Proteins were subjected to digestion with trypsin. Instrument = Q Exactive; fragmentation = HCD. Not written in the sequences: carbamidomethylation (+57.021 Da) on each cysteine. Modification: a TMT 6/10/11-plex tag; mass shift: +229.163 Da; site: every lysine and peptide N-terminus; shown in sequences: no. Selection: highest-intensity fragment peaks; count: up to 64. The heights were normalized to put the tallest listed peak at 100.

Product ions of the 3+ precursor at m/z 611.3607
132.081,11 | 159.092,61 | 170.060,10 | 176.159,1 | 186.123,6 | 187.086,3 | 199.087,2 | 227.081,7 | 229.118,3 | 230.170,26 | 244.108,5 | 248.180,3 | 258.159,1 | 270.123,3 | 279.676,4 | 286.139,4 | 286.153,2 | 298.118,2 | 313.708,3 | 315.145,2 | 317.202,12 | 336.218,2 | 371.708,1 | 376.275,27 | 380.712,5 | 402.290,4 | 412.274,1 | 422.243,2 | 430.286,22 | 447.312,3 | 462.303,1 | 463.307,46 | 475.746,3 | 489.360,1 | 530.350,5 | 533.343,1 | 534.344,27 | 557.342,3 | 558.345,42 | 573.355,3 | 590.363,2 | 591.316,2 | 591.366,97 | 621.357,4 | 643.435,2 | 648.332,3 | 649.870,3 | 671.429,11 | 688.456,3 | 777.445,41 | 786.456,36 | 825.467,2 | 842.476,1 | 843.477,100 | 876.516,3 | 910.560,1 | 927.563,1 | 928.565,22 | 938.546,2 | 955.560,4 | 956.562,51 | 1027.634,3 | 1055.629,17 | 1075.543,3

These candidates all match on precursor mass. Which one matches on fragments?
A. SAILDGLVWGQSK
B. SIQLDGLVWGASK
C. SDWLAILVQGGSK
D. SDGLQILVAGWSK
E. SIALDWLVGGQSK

SIQLDGLVWGASK (B).

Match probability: 99%
Fragment annotation: 159.092 [imm(W)], 229.118 [internal-LD], 230.170 [cleaved tag], 244.108 [internal-WG], 258.159 [internal-VW-28], 286.139 [internal-LDG], 286.153 [internal-VW], 315.145 [internal-WGA], 317.202 [b1], 376.275 [y1], 380.712 [y5-17(2+)], 402.290 [a2], 412.274 [b2-18], 430.286 [b2], 463.307 [y2], 530.350 [a3], 534.344 [y3], 558.345 [b3], 573.355 [y4-18], 591.366 [y4], 643.435 [a4], 671.429 [b4], 777.445 [y5], 786.456 [b5], 825.467 [b6-18], 843.477 [b6], 876.516 [y6], 928.565 [a7], 938.546 [b7-18], 956.562 [b7], 1027.634 [a8], 1055.629 [b8]